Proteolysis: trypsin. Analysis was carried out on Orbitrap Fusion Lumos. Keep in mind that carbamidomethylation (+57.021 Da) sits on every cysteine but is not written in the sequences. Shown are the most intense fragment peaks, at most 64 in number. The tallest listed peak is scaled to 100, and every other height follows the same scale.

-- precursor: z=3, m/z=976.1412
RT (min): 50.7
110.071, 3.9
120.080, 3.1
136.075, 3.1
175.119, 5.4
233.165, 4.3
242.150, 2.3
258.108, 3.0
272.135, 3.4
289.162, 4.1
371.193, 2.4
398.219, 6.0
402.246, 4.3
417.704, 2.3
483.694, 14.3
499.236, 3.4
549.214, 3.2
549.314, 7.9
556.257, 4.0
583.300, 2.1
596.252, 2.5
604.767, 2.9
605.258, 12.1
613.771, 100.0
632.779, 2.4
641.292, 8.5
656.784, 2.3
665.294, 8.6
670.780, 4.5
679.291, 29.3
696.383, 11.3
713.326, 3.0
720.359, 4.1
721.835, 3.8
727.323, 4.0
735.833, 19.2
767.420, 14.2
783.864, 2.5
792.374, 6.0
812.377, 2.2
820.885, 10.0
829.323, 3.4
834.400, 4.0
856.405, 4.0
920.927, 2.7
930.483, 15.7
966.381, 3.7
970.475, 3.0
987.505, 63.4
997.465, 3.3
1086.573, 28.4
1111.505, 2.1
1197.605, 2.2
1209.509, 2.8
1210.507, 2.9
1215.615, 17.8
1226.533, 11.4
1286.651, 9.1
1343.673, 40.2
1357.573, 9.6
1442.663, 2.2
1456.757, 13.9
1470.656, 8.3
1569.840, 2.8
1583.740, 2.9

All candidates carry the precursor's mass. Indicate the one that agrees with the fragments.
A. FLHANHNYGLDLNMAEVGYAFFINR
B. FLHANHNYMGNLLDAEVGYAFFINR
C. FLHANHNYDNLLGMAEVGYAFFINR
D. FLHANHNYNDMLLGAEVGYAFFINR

Which one? D, FLHANHNYNDMLLGAEVGYAFFINR. Matching the b and y ions to the spectrum gives 22 for A, 22 for B, 24 for C and 34 for D.

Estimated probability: 99%
Assigned peaks: {"b10^2": 613.771, "y8": 987.505, "y12": 1343.673, "b11^2": 679.291, "y9": 1086.573, "b12^2": 735.833, "y10": 1215.615, "y7": 930.483, "y6": 767.420, "y13": 1456.757, "b10-NH3^2": 605.258, "b10": 1226.533, "y5": 696.383, "b14^2": 820.885, "b11": 1357.573, "y11": 1286.651, "b12": 1470.656, "y4": 549.314, "b13^2": 792.374, "b3": 398.219, "y1": 175.119, "b11-NH3^2": 670.780, "a2": 233.165, "y3": 402.246, "b6": 720.359, "y2": 289.162, "b12-NH3^2": 727.323, "b9^2": 556.257, "b15^2": 856.405, "b7": 834.400, "imm H": 110.071, "y2-NH3": 272.135, "b8^2": 499.236, "b8": 997.465, "imm Y": 136.075, "imm F": 120.080, "internal GAE": 258.108, "b10-NH3 M+1": 1210.507, "b10-H2O^2": 604.767, "b13": 1583.740, "b10-NH3": 1209.509, "y14": 1569.840, "b16^2": 920.927, "b13-NH3^2": 783.864, "internal LGAE": 371.193, "b7^2": 417.704, "internal LGA": 242.150, "a12": 1442.663, "b14-NH3^2": 812.377, "y10-H2O": 1197.605, "b9": 1111.505, "b5": 583.300}